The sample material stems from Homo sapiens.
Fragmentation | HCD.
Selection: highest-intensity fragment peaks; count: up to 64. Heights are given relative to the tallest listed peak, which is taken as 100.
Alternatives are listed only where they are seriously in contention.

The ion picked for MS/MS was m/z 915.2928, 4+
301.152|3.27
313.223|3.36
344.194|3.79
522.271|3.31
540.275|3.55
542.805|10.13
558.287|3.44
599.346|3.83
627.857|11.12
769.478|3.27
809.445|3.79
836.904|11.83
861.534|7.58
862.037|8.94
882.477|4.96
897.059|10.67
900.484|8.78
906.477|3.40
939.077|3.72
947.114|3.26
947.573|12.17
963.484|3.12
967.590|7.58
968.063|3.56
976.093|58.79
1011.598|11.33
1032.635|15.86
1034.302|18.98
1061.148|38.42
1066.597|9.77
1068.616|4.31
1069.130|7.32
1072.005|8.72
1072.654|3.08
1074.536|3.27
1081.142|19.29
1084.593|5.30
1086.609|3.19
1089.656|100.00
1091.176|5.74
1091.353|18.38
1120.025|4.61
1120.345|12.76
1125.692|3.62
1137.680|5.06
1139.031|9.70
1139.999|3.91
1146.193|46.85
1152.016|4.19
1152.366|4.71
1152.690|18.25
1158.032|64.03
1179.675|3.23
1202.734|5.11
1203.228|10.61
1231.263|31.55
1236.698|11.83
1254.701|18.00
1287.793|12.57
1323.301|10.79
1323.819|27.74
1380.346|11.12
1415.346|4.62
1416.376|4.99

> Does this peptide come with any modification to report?
No, nothing to report.

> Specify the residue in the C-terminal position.
R, arginine.

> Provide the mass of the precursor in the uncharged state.
It is 3657.142 Da, since (m/z − 1.00728) × 4 gives that value.

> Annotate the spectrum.
mz,ion
769.478,y12++
861.534,y14++
897.059,y15++
947.573,y16++
976.093,y17++
1032.635,y18++
1061.148,y19++
1089.656,y20++
1146.193,y21++
1202.734,y22++
1231.263,y23++
1287.793,y24++
1323.301,y25++
1415.346,y27++
1034.302,y30+++
1072.005,y31+++
1120.025,y33+++
1139.031,y34+++
1158.032,y35+++
301.152,b4
558.287,b7
900.484,b11
1084.593,b13
1254.701,b15
939.077,y16-NH3++
967.590,y17-NH3++
1081.142,y20-NH3++
1137.680,y21-NH3++
540.275,b7-H2O
882.477,b11-H2O
1066.597,b13-H2O
1179.675,b14-H2O
1236.698,b15-H2O
862.037,y14++ 13C
1203.228,y22++ 13C

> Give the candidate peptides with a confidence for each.
SVGGSGLGTLALALGILGGLGTAALLIGVILWQRRQR - secure, 99%

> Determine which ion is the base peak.
m/z 1089.656: y20++, the last 20 residues (GGLGTAALLIGVILWQRRQR), charge 2+.

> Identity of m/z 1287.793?
At m/z 1287.793 the ion is y24++, which denotes the last 24 residues (LGILGGLGTAALLIGVILWQRRQR), charge 2+.

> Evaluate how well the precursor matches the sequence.
The calculated value is m/z 915.2965, and the resulting error is -4.1 ppm.

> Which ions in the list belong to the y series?
y12, y14, y15, y16, y17, y18, y19, y20, y21, y22, y23, y24, y25, y27, y30, y31, y33, y34 and y35.